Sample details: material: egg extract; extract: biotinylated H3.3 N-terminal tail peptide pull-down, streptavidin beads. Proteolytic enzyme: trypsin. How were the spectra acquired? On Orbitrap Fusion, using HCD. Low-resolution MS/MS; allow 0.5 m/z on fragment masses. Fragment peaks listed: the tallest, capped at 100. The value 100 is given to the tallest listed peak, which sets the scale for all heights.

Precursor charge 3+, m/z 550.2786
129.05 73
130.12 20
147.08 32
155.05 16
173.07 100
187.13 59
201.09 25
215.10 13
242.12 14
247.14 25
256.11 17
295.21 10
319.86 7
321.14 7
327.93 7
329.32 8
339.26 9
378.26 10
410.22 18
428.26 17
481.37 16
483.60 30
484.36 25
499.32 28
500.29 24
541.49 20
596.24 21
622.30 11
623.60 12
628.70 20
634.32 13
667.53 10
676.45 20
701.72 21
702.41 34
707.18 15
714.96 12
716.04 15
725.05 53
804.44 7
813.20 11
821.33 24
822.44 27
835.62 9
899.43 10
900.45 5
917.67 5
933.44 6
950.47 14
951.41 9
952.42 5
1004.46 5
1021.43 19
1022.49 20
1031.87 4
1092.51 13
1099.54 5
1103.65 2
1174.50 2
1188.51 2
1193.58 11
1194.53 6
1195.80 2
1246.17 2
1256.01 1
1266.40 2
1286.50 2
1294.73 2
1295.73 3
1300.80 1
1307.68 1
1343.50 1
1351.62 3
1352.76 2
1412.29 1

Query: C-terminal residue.
Lysine (K).

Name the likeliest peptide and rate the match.
SLPGTTAAECESNLKK (prob. 0.99)

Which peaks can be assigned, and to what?
y1 147.08, y5 2+ 295.21, y7 821.33, y8 950.47, y9 1021.43, y10 1092.51, y11 1193.58, y13 1351.62, y13 2+ 676.45, y14 2+ 725.05, y14 3+ 483.60, b2 201.09, y1-H2O 129.05, y7-NH3 804.44, y8-NH3 933.44, y9-NH3 1004.46, y13-H2O 2+ 667.53, y14-H2O 2+ 716.04, b13-H2O 2+ 622.30, a2 173.07, a5 428.26, y8 M+1 951.41, y11 M+1 1194.53, y13 M+1 1352.76

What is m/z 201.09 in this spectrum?
m/z 201.09 = b2; the first 2 residues (SL), charge 1+.

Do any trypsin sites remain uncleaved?
Yes, 1; the enzyme did not cut after K15.

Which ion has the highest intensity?
m/z 173.07 = a2; the first 2 residues (SL), charge 1+, minus CO.